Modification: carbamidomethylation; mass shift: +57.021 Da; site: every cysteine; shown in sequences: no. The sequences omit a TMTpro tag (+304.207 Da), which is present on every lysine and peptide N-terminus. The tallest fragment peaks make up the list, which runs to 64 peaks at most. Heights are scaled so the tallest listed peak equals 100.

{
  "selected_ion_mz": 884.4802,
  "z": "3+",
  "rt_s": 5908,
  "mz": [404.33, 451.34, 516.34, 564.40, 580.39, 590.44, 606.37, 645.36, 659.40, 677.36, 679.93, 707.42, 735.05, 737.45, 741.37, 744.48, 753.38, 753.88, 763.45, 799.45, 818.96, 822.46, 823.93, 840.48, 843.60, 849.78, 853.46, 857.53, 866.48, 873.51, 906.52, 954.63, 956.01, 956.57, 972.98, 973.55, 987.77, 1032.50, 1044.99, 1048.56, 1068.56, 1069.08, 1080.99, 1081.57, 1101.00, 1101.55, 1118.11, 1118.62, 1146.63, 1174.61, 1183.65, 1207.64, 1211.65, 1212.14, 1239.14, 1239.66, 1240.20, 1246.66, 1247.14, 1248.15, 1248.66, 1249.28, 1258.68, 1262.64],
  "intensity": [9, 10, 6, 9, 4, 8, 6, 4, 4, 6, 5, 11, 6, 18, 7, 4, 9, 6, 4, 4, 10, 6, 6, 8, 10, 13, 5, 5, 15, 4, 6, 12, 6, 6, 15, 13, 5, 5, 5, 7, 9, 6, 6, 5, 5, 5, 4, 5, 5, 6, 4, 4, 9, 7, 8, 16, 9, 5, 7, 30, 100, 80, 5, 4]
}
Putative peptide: WTDLFSEYKEVEVLER
Est. probability: 90%
Modifications: only the fixed ones | Error: +1.8 ppm | Matched intensity: 18% | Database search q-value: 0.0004 | Source protein: PKS cyclase/dehydratase (KY5_6666c, A0A291QJP1) | Position in protein: 28-43 | Precursor neutral mass: 2650.419 Da
Annotated peaks:
ion	m/z
y4	516.34
a2	564.40
y5	645.36
b3	707.42
y9^2+	735.05
y6	744.48
y10^2+	799.45
y7	873.51
b10^2+	954.63
y13^2+	972.98
b12^2+	1068.56
b13^2+	1118.11
b14^2+	1174.61
b7	1183.65
b15^2+	1239.66

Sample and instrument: Species sampled: Streptomyces formicae. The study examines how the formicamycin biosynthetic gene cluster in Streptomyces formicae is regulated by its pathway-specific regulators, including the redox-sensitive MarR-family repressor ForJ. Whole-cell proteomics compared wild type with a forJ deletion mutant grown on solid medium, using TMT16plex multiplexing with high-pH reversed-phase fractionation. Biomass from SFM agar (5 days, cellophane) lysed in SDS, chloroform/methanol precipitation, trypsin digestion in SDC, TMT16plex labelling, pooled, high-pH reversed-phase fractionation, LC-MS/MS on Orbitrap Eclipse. Sample details: material: whole-cell biomass; medium: SFM agar; time: 5 days growth. Protease for the digest: trypsin. Instrument: Orbitrap Eclipse; fragmentation: CID. MS2 resolution: low (0.5 m/z tolerance).